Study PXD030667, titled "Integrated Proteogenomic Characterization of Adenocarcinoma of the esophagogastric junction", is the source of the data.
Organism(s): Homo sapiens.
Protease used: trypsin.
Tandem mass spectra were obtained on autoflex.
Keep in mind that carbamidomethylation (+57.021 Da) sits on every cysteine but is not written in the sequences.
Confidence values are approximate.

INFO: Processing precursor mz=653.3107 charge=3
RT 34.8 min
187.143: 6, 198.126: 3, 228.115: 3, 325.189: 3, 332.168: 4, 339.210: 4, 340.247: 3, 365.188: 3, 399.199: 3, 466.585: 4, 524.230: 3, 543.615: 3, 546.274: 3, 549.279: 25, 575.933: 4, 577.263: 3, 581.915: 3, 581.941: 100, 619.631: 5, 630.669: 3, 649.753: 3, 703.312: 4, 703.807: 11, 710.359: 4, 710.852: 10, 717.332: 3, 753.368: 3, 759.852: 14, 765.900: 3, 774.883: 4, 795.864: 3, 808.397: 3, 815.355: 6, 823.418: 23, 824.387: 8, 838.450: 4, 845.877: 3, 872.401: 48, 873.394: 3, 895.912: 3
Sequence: TLPQLPNEEKSLES[+79.9663]HR (55%) / TLPQLPNEEKS[+79.9663]LESHR (30%)
Explained peaks for the leading candidate: 187.143 a2, 325.189 int LPN, 524.230 y8-H2O²⁺, 581.941 y14³⁺, 619.631 y15³⁺, 703.312 y11²⁺, 710.359 y6-H3PO4, 710.852 y12-H3PO4²⁺, 759.852 y12²⁺, 774.883 y13-H3PO4²⁺, 815.355 y13-NH3²⁺, 823.418 y14-H3PO4²⁺, 838.450 y7-H3PO4, 872.401 y14²⁺